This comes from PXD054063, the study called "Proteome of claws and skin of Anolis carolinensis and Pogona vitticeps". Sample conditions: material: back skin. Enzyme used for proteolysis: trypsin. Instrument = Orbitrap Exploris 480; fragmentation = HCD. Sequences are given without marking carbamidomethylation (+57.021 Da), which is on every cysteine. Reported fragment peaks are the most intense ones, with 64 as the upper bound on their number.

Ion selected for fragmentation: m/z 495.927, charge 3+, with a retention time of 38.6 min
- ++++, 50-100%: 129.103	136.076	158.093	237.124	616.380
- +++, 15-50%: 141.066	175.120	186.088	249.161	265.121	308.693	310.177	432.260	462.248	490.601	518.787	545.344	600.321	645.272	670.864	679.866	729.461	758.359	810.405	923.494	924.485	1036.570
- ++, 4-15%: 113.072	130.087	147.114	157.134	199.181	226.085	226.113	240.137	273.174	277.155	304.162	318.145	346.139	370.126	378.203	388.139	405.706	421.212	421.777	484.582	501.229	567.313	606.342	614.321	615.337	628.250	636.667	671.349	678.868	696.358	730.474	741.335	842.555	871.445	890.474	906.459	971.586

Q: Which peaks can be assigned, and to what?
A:
147.114: y1+
310.177: y2+
567.313: y4+
696.358: y5+
810.405: y6+
405.706: y6++
923.494: y7+
462.248: y7++
1036.570: y8+
518.787: y8++
600.321: y9++
186.088: b2+
129.103: y1-H2O+
130.087: y1-NH3+
421.212: y3-H2O+
906.459: y7-NH3+
158.093: a2+
378.203: internal TYI
501.229: internal NEKE
136.076: imm Y

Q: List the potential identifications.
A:
  NATYILNEKEYK, 99%
Probably mixed in: KEEEELLALKER (3+), giving y1+ 175.120, y2+ 304.162, y3+ 432.260, y4+ 545.344, y5+ 616.380, b5+ 645.272, y6+ 729.461, b6+ 758.359, y7+ 842.555, b7+ 871.445, y8+ 971.586